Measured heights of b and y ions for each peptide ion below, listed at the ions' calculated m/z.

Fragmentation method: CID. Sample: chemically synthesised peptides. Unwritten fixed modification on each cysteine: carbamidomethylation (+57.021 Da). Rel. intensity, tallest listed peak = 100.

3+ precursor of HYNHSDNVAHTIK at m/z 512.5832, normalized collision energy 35
"147.113","5" [y1]
"181.126","1" [y3++]
"208.090","1" [b3++]
"249.655","2" [y4++]
"260.197","7" [y2]
"276.619","25" [b4++]
"285.174","4" [y5++]
"301.130","24" [b2]
"320.135","35" [b5++]
"334.708","3" [y6++]
"361.245","16" [y3]
"377.649","81" [b6++]
"391.730","18" [y7++]
"415.172","9" [b3]
"434.670","94" [b7++]
"449.243","27" [y8++]
"484.204","93" [b8++]
"492.759","54" [y9++]
"498.303","44" [y4]
"519.723","11" [b9++]
"552.231","34" [b4]
"561.289","6" [y10++]
"569.341","100" [y5]
"588.253","17" [b10++]
"618.310","35" [y11++]
"638.776","54" [b11++]
"639.263","54" [b5]
"668.409","28" [y6]
"695.318","48" [b12++]
"699.842","77" [y12++]
"754.290","14" [b6]
"782.452","45" [y7]
"868.333","7" [b7]
"897.479","30" [y8]
"967.402","6" [b8]
"984.511","11" [y9]
"1038.439","10" [b9]
"1121.570","1" [y10]
"1175.498","1" [b10]
"1235.613","1" [y11]

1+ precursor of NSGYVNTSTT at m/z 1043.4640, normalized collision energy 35
"308.145","3" [y3]
"409.193","3" [y4]
"422.167","21" [b4]
"521.235","55" [b5]
"523.236","41" [y5]
"622.304","52" [y6]
"635.278","39" [b6]
"736.326","100" [b7]
"785.368","14" [y7]
"823.358","65" [b8]
"842.389","31" [y8]
"924.406","99" [b9]
"929.421","26" [y9]

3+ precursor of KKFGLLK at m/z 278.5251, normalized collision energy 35
"129.102","65" [b2++]
"130.602","33" [y2++]
"147.113","25" [y1]
"187.144","10" [y3++]
"202.636","1" [b3++]
"215.655","3" [y4++]
"231.147","2" [b4++]
"257.197","3" [b2]
"260.197","78" [y2]
"287.689","5" [b5++]
"289.189","37" [y5++]
"353.237","100" [y6++]
"373.281","13" [y3]
"404.266","1" [b3]
"430.302","11" [y4]
"461.287","1" [b4]
"574.371","1" [b5]
"577.371","3" [y5]
"687.455","1" [b6]

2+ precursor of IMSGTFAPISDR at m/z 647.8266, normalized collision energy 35
"245.132","16" [b2]
"290.146","3" [y2]
"332.164","7" [b3]
"377.178","10" [y3]
"389.185","1" [b4]
"403.214","1" [y7++]
"453.738","5" [y8++]
"482.248","2" [y9++]
"490.233","15" [b5]
"490.262","15" [y4]
"525.764","23" [y10++]
"587.315","96" [y5]
"591.285","14" [y11++]
"637.301","20" [b6]
"658.352","61" [y6]
"708.339","28" [b7]
"805.391","54" [b8]
"805.420","54" [y7]
"906.468","15" [y8]
"918.475","6" [b9]
"963.489","17" [y9]
"1005.507","1" [b10]
"1050.521","100" [y10]
"1120.534","2" [b11]
"1181.562","2" [y11]

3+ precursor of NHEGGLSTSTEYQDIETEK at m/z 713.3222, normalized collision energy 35
"252.109","2" [b2]
"276.155","3" [y2]
"310.169","3" [y5++]
"348.159","1" [b7++]
"377.203","51" [y3]
"381.152","5" [b3]
"398.683","2" [b8++]
"431.711","9" [y7++]
"438.173","1" [b4]
"442.199","3" [b9++]
"492.723","3" [b10++]
"506.246","53" [y4]
"513.243","26" [y8++]
"557.244","50" [b11++]
"577.764","12" [y9++]
"608.279","12" [b6]
"619.330","19" [y5]
"628.288","21" [y10++]
"638.776","42" [b12++]
"671.804","10" [y11++]
"695.311","82" [b7]
"702.805","92" [b13++]
"722.328","1" [y12++]
"734.357","62" [y6]
"760.318","48" [b14++]
"796.358","13" [b8]
"816.860","68" [b15++]
"850.897","1" [y15++]
"862.415","56" [y7]
"879.407","2" [y16++]
"881.382","100" [b16++]
"883.390","15" [b9]
"931.906","25" [b17++]
"943.929","2" [y17++]
"984.438","6" [b10]
"996.427","59" [b18++]
"1012.458","2" [y18++]
"1025.479","93" [y8]
"1113.481","30" [b11]
"1154.521","20" [y9]
"1255.569","10" [y10]
"1276.544","4" [b12]
"1342.601","2" [y11]
"1404.603","1" [b13]

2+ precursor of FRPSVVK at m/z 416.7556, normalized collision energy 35
"147.113","20" [y1]
"246.181","10" [y2]
"265.171","1" [y5++]
"294.169","2" [b5++]
"304.177","11" [b2]
"343.703","5" [b6++]
"345.250","1" [y3]
"432.282","1" [y4]
"488.262","2" [b4]
"529.334","19" [y5]
"587.330","50" [b5]
"685.436","1" [y6]
"686.398","100" [b6]

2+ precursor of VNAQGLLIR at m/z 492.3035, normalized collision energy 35
"175.119","10" [y1]
"214.119","37" [b2]
"285.156","23" [b3]
"286.200","2" [y5++]
"288.203","20" [y2]
"350.229","1" [y6++]
"385.748","10" [y7++]
"401.287","37" [y3]
"413.214","18" [b4]
"442.769","15" [y8++]
"470.236","7" [b5]
"514.371","10" [y4]
"571.393","83" [y5]
"583.320","10" [b6]
"696.404","7" [b7]
"699.451","41" [y6]
"770.488","100" [y7]
"809.488","10" [b8]
"884.531","7" [y8]

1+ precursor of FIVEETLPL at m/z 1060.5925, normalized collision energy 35
"342.239","1" [y3]
"360.228","1" [b3]
"443.286","1" [y4]
"489.271","1" [b4]
"572.329","3" [y5]
"618.313","3" [b5]
"701.372","11" [y6]
"719.361","15" [b6]
"800.440","1" [y7]
"832.445","100" [b7]
"913.524","1" [y8]
"929.498","1" [b8]

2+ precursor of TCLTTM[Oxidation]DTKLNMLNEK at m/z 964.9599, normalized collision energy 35
"276.155","1" [y2]
"375.170","12" [b3]
"390.198","23" [y3]
"476.217","12" [b4]
"503.282","16" [y4]
"534.739","1" [b9++]
"577.265","6" [b5]
"591.281","2" [b10++]
"603.313","3" [y10++]
"634.323","23" [y5]
"648.302","5" [b11++]
"676.831","3" [y11++]
"713.822","4" [b12++]
"724.300","5" [b6]
"727.355","11" [y12++]
"748.366","49" [y6]
"770.364","5" [b13++]
"777.879","48" [y13++]
"827.386","2" [b14++]
"834.421","54" [y14++]
"839.327","39" [b7]
"861.450","59" [y7]
"891.907","36" [b15++]
"914.436","15" [y15++]
"940.375","8" [b8]
"989.545","31" [y8]
"1068.470","10" [b9]
"1090.593","100" [y9]
"1181.554","23" [b10]
"1205.620","38" [y10]
"1295.597","19" [b11]
"1352.655","22" [y11]
"1426.637","12" [b12]
"1453.703","25" [y12]
"1539.722","19" [b13]
"1554.750","21" [y13]
"1653.765","9" [b14]
"1667.834","9" [y14]
"1782.807","2" [b15]

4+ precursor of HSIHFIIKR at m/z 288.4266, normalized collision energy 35
"88.063","1" [y1++]
"113.053","1" [b2++]
"139.438","1" [y3+++]
"152.111","1" [y2++]
"159.085","1" [b4+++]
"169.595","1" [b3++]
"175.119","67" [y1]
"177.132","1" [y4+++]
"208.108","1" [b5+++]
"208.653","3" [y3++]
"225.098","14" [b2]
"226.155","4" [y5+++]
"238.124","32" [b4++]
"265.195","11" [y4++]
"271.841","27" [y6+++]
"303.214","49" [y2]
"309.536","3" [y7+++]
"311.658","39" [b5++]
"326.196","5" [b8+++]
"338.547","100" [y8+++]
"338.729","100" [y5++]
"368.200","31" [b6++]
"407.258","18" [y6++]
"416.298","27" [y3]
"424.742","4" [b7++]
"463.800","1" [y7++]
"475.241","7" [b4]
"529.382","2" [y4]
"622.310","1" [b5]
"676.450","1" [y5]
"735.394","1" [b6]